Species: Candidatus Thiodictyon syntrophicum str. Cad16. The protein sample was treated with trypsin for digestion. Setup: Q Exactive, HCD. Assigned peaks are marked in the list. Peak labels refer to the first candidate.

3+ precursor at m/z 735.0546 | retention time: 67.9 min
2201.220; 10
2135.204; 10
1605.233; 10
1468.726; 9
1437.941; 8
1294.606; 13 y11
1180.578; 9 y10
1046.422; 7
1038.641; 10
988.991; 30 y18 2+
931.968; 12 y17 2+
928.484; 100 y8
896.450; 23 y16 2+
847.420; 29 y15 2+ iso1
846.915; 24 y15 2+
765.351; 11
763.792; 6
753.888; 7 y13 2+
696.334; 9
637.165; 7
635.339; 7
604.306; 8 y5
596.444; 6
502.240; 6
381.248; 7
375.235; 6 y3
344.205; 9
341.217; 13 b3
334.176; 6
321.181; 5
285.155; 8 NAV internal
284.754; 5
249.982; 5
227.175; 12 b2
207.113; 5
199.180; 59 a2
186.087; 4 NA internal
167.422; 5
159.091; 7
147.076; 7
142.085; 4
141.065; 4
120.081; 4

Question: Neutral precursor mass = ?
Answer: 2202.142 Da, found by subtracting 1.00728 from the m/z and multiplying the difference by 3.

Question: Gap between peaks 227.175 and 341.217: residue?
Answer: A difference of 114.042 is observed; it matches asparagine (N), residue mass 114.043.

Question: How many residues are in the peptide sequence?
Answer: The peptide is 20 residues long.

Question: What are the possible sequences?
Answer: LINAVADVINHDPQVNDSLR (prob. 0.99)

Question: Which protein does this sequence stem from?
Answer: Alpha-1,4 glucan phosphorylase (THSYN_21245, A0A2K8UCI9), residues 623 to 642.